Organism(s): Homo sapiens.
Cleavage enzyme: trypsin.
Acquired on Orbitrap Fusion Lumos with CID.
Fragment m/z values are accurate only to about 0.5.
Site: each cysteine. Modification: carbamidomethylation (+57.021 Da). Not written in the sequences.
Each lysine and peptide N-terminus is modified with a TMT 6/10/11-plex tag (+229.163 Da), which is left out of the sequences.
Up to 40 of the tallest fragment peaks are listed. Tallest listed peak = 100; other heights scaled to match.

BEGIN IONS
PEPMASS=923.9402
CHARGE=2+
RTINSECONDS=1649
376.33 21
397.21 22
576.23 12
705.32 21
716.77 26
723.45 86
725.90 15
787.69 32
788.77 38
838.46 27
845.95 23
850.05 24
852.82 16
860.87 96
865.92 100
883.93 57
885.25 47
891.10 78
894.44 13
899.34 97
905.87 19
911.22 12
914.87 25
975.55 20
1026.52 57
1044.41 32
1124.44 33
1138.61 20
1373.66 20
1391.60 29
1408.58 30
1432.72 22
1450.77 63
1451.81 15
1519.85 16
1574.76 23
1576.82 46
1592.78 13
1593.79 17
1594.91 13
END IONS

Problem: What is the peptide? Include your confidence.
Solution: S(+79.97)PSQYHDFAEK
Confidence: near certain

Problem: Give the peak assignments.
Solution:
  723.45 y4
  1450.77 y10
  1026.52 b7-H3PO4
  1124.44 b7
  838.46 y5
  914.87 prec-H2O++
  1432.72 y10-H2O
  397.21 b1
  376.33 y1
  1138.61 y7
  975.55 y6
  1373.66 b10-H3PO4
  725.90 y10++
  1451.81 y10 M+1
  576.23 y3

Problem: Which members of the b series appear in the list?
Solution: b1 and b7.

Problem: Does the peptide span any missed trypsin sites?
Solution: Missed sites: 0.

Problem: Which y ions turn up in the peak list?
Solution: y1, y3, y4, y5, y6, y7 and y10.